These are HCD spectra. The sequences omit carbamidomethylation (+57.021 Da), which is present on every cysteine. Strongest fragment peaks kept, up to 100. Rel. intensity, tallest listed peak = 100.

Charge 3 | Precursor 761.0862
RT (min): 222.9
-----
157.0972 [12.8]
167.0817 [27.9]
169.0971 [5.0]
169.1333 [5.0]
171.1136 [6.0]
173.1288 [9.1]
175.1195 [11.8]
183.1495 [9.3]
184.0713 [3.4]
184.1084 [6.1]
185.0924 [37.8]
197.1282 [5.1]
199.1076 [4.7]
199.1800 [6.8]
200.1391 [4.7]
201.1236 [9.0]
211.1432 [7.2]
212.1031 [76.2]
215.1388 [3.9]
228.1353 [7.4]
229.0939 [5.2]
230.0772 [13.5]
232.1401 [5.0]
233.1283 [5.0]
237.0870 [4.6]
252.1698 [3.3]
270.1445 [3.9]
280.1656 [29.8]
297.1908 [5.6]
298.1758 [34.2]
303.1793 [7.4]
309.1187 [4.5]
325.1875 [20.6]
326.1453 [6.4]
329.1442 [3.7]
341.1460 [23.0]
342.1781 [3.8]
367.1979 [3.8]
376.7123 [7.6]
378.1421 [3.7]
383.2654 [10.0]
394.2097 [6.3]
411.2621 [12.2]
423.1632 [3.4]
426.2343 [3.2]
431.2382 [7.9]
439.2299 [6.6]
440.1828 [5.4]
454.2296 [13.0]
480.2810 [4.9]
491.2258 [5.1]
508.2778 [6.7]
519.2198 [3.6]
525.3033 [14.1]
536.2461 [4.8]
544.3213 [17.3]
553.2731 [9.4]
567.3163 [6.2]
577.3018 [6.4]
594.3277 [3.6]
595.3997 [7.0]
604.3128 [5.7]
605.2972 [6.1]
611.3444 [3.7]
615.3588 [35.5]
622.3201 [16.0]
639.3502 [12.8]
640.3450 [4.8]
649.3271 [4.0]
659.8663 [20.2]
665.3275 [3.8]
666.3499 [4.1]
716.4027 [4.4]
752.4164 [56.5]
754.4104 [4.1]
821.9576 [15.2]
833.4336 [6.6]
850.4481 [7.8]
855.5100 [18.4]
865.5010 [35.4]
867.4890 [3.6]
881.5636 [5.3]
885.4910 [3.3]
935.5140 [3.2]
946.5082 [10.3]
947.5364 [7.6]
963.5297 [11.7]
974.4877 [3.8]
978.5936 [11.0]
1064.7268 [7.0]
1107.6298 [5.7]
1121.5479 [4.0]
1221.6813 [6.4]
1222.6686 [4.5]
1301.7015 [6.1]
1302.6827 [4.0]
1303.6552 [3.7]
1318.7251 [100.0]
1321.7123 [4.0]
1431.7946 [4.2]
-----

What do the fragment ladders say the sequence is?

The precursor ion at m/z 761.0862 carries charge 3+, so its neutral mass is 2280.237 Da.

Beginning at water plus a proton (19.018), read the y ions from the C-terminus:
y1 175.1195: +156.1017 = R
y2 232.1401: +57.0206 = G
y3 303.1793: +71.0392 = A
y4 431.2382: +128.0589 = Q
y5 544.3213: +113.0831 = L/I
y6 615.3588: +71.0375 = A
y7 752.4164: +137.0576 = H
y8 865.5010: +113.0846 = L/I
y9 978.5936: +113.0926 = L/I
y10 1107.6298: +129.0362 = E
y11 1221.6813: +114.0515 = N
y12 1318.7251: +97.0438 = P
y13 1431.7946: +113.0695 = L/I
End of the y ladder to MH+: 849.45 = residues left unassigned

b series read N-terminus first; origin at a proton (1.007):
b2 185.0924: +184.0851 = maybe P + S; order not shown
b3 298.1758: +113.0834 = L/I
b4 411.2621: +113.0863 = L/I
b5 525.3033: +114.0412 = N
b6 639.3502: +114.0469 = N
b8 850.4481: +211.0979 = maybe N + P; order not shown
b9 963.5297: +113.0816 = L/I
b(n) 1303.6552: +340.1255 = residues left unassigned

Combined: [gap 184.0851]LLNN[gap 211.0979]LPNELLHALQAGR. These steps give only the mass of each gap. Read L as L or I.

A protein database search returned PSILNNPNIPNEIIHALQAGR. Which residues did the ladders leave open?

The gap of 184.0851 is PS, calculated 184.085.
The gap of 211.0979 is PN, calculated 211.096.
Whole peptide: calculated 2280.234 Da, measured 2280.237.

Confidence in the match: secure, 99%
Assigned peaks: 1318.7251 y12; 212.1031 int. NP; 752.4164 y7; 185.0924 b2; 615.3588 y6; 865.5010 y8; 298.1758 b3; 280.1656 b3-H2O; 167.0817 b2-H2O; 341.1460 int. PNE; 325.1875 int. PNI; 659.8663 y12(2+); 544.3213 y5; 622.3201 b6-NH3; 821.9576 y15(2+); 525.3033 b5; 454.2296 int. IPNE; 157.0972 a2; 639.3502 b6; 411.2621 b4; 175.1195 y1; 963.5297 b9; 978.5936 y9; 946.5082 b9-NH3; 383.2654 a4; 183.1495 int. IP-CO; 173.1288 int. SI-CO; 201.1236 int. SI; 431.2382 y4; 850.4481 b8; 376.7123 y7(2+); 228.1353 int. LN; 303.1793 y3; 211.1432 int. IP; 508.2778 b5-NH3; 439.2299 int. LNNP; 326.1453 int. NNP; 1221.6813 y11; 567.3163 int. PNEII; 184.1084 int. NP-CO; 1301.7015 y12-NH3; 1107.6298 y10; 229.0939 int. NN; 232.1401 y2; 200.1391 int. LN-CO; 716.4027 y13(2+); 1431.7946 y13; 342.1781 int. LNN; 665.3275 int. PNIPNE; 611.3444 y11(2+); 1303.6552 b12